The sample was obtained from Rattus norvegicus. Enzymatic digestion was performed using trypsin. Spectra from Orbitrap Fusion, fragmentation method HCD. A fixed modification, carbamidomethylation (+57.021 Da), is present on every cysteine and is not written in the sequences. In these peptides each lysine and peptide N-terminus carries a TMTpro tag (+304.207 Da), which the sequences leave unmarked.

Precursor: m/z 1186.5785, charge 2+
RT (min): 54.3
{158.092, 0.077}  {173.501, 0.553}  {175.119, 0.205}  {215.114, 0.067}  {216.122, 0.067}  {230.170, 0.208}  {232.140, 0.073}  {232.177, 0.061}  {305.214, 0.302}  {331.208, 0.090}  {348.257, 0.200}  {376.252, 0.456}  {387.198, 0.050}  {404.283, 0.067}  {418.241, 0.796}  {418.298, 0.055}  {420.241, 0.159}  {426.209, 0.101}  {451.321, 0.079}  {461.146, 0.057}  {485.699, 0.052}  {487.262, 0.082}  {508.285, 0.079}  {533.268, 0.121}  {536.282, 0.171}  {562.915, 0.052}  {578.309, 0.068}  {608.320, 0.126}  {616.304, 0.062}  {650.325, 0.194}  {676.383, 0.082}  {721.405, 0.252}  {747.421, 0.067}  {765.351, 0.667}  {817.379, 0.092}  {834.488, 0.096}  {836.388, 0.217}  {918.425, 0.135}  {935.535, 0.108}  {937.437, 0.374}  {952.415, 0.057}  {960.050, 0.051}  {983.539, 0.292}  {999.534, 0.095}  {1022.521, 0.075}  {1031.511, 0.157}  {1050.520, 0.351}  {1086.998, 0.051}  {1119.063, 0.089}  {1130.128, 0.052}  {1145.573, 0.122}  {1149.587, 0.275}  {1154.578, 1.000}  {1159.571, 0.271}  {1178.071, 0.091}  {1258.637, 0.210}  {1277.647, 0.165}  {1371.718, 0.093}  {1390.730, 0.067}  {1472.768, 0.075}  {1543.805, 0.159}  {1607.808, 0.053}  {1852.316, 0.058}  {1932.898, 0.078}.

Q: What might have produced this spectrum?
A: ACNDATLVQITSNM(ox)DSVGR
Chance of being right: 99%

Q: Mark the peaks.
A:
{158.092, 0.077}[y1-NH3]  {173.501, 0.553}[?]  {175.119, 0.205}[y1]  {215.114, 0.067}[y2-NH3]  {216.122, 0.067}[?]  {230.170, 0.208}[?]  {232.140, 0.073}[y2]  {232.177, 0.061}[?]  {305.214, 0.302}[cleaved tag]  {331.208, 0.090}[y3]  {348.257, 0.200}[a1]  {376.252, 0.456}[b1]  {387.198, 0.050}[?]  {404.283, 0.067}[?]  {418.241, 0.796}[y4]  {418.298, 0.055}[?]  {420.241, 0.159}[?]  {426.209, 0.101}[?]  {451.321, 0.079}[?]  {461.146, 0.057}[int CNDA]  {485.699, 0.052}[?]  {487.262, 0.082}[?]  {508.285, 0.079}[a2]  {533.268, 0.121}[y5]  {536.282, 0.171}[b2]  {562.915, 0.052}[?]  {578.309, 0.068}[?]  {608.320, 0.126}[?]  {616.304, 0.062}[y6-CH4SO]  {650.325, 0.194}[b3]  {676.383, 0.082}[?]  {721.405, 0.252}[?]  {747.421, 0.067}[?]  {765.351, 0.667}[b4]  {817.379, 0.092}[y8-CH4SO]  {834.488, 0.096}[?]  {836.388, 0.217}[b5]  {918.425, 0.135}[y9-CH4SO]  {935.535, 0.108}[?]  {937.437, 0.374}[b6]  {952.415, 0.057}[?]  {960.050, 0.051}[?]  {983.539, 0.292}[?]  {999.534, 0.095}[?]  {1022.521, 0.075}[a7]  {1031.511, 0.157}[y10-CH4SO]  {1050.520, 0.351}[b7]  {1086.998, 0.051}[?]  {1119.063, 0.089}[?]  {1130.128, 0.052}[?]  {1145.573, 0.122}[?]  {1149.587, 0.275}[b8]  {1154.578, 1.000}[prec-CH4SO++]  {1159.571, 0.271}[y11-CH4SO]  {1178.071, 0.091}[prec-NH3++]  {1258.637, 0.210}[y12-CH4SO]  {1277.647, 0.165}[b9]  {1371.718, 0.093}[y13-CH4SO]  {1390.730, 0.067}[b10]  {1472.768, 0.075}[y14-CH4SO]  {1543.805, 0.159}[y15-CH4SO]  {1607.808, 0.053}[y15]  {1852.316, 0.058}[?]  {1932.898, 0.078}[y18-CH4SO].

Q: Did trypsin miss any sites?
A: Zero.